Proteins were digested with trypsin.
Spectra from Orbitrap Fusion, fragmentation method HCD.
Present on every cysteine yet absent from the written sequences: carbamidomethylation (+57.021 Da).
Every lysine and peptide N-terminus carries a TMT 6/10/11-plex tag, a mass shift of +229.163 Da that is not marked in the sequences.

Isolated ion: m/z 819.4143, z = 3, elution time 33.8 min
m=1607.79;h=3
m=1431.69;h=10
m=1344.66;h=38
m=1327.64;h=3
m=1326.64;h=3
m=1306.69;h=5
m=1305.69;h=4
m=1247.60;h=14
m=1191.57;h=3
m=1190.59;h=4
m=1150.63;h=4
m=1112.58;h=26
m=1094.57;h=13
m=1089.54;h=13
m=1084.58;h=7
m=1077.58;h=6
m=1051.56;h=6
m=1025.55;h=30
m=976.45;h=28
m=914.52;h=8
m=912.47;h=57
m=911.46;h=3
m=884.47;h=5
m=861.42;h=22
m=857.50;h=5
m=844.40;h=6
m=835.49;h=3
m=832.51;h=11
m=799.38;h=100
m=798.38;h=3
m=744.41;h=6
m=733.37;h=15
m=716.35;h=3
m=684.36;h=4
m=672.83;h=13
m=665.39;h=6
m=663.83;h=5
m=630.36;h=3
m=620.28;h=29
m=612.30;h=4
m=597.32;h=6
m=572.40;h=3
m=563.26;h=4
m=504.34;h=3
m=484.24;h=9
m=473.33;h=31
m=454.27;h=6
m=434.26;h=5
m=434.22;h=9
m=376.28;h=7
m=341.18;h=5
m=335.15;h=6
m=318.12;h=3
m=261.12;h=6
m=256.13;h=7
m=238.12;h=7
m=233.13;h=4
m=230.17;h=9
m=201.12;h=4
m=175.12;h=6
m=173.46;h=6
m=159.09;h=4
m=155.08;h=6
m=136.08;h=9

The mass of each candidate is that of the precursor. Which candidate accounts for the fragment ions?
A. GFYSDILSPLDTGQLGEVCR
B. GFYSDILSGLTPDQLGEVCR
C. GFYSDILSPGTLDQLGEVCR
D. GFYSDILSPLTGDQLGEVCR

Option C, GFYSDILSPGTLDQLGEVCR.

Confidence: high, 99%
Labelled peaks: 175.12 (y1) | 335.15 (y2) | 434.22 (y3) | 563.26 (y4) | 620.28 (y5) | 733.37 (y6) | 861.42 (y7) | 976.45 (y8) | 1089.54 (y9) | 1190.59 (y10) | 1247.60 (y11) | 1344.66 (y12) | 672.83 (y12^2) | 1431.69 (y13) | 716.35 (y13^2) | 434.26 (b2) | 597.32 (b3) | 684.36 (b4) | 799.38 (b5) | 912.47 (b6) | 1025.55 (b7) | 1112.58 (b8) | 318.12 (y2-NH3) | 844.40 (y7-NH3) | 1326.64 (y12-H2O) | 663.83 (y12-H2O^2) | 1094.57 (b8-H2O) | 884.47 (a6) | 1084.58 (a8) | 155.08 (internal PG) | 201.12 (internal LS) | 238.12 (internal PGT-H2O) | 256.13 (internal PGT) | 484.24 (internal PGTLD) | 612.30 (internal PGTLDQ) | 136.08 (imm. Y) | 230.17 (whole tag) | 1327.64 (y12-H2O iso1)